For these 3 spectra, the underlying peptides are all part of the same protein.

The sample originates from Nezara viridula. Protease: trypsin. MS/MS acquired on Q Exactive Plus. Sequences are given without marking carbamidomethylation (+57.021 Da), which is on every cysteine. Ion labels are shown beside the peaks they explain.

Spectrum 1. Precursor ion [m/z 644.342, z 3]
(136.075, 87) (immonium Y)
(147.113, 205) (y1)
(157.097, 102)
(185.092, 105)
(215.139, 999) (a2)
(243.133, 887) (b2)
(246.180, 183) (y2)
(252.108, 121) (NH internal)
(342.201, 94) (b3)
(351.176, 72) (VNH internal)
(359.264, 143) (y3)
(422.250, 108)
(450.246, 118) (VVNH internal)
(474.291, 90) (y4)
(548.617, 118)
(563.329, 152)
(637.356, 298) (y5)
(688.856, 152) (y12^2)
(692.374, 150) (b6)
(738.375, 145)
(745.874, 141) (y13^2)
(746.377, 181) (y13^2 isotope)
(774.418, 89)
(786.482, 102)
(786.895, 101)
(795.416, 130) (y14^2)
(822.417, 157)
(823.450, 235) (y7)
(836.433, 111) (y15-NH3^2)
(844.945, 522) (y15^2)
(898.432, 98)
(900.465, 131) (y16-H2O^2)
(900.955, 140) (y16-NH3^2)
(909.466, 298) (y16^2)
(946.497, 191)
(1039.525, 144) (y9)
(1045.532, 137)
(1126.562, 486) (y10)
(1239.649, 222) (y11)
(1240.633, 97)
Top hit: IEVVNHLSSESVYDIVK (very high)

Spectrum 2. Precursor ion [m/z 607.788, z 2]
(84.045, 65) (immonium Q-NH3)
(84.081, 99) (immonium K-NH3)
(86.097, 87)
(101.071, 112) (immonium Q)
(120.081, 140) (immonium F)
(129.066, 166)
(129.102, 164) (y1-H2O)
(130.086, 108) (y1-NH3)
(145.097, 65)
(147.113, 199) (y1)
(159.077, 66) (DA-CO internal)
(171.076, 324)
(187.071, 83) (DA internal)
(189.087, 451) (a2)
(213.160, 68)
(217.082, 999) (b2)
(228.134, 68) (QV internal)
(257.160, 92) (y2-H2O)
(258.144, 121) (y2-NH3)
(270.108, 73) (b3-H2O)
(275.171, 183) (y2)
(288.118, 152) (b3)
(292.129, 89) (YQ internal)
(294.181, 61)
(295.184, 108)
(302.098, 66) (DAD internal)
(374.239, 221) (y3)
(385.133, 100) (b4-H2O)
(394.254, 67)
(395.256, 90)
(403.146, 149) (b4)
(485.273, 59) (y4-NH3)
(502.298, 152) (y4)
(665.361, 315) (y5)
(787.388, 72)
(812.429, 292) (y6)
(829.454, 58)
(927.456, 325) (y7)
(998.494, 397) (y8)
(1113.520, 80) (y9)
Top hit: TDADFYQVQK (very high)

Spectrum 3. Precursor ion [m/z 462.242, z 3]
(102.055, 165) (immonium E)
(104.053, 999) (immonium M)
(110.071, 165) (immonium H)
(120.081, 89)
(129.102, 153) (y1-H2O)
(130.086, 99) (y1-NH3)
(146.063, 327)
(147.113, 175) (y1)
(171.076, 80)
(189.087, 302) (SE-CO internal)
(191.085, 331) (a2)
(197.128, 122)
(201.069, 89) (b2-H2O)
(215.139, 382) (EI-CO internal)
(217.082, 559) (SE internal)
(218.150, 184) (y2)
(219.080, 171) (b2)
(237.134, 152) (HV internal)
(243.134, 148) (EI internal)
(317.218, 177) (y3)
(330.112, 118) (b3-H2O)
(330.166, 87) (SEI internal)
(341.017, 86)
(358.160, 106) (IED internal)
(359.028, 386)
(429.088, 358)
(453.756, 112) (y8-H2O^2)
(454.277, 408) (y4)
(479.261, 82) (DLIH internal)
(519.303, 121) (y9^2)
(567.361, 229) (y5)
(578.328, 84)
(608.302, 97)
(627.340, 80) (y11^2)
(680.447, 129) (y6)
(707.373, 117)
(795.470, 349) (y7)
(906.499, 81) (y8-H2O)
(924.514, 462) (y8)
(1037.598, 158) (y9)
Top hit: MSEIEDLIHVAK (very high)

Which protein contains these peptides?
Band 7 domain-containing protein (NEZAVI_LOCUS14165, A0A9P0HR03).

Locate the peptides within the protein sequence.
IEVVNHLSSESVYDIVK (89-105), MSEIEDLIHVAK (242-253), TDADFYQVQK (258-267).

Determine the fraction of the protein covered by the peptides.
A total of 39 of 317 residues (12%).